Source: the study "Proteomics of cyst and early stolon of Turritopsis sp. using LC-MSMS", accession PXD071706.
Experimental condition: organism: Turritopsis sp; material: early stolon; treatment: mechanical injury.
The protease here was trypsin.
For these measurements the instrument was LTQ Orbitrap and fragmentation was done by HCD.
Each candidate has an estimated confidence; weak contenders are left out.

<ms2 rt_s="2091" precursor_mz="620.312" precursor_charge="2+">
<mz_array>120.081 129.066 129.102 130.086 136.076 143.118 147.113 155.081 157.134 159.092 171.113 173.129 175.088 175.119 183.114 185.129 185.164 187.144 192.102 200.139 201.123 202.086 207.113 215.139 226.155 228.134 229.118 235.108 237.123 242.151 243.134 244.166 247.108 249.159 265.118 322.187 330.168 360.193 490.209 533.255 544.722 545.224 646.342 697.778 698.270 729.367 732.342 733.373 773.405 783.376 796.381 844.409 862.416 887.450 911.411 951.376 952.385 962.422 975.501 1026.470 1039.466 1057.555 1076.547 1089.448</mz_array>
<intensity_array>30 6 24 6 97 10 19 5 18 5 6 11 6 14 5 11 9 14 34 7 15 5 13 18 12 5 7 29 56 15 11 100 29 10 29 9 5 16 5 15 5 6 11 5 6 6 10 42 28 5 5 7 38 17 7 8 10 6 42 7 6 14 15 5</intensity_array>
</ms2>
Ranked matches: {"YTLESLSSDPK": "99%"}
Modified residues: none | Elemental formula: C54H86N12O21 | Explained intensity: 60% | Bond coverage: 8 of 10 | Observed mass: 1238.609 Da
Ion assignments:
* 147.113 = y1
* 244.166 = y2
* 533.255 = y5
* 646.342 = y6
* 733.373 = y7
* 862.416 = y8
* 975.501 = y9
* 1076.547 = y10
* 265.118 = b2
* 129.102 = y1-H2O
* 130.086 = y1-NH3
* 226.155 = y2-H2O
* 844.409 = y8-H2O
* 247.108 = b2-H2O
* 360.193 = b3-H2O
* 237.123 = a2
* 173.129 = SL-CO internal
* 183.114 = SL-H2O internal
* 187.144 = TL-CO internal
* 201.123 = SL internal
* 215.139 = TL internal
* 243.134 = LE internal
* 330.168 = LES internal
* 136.076 = Imm-Y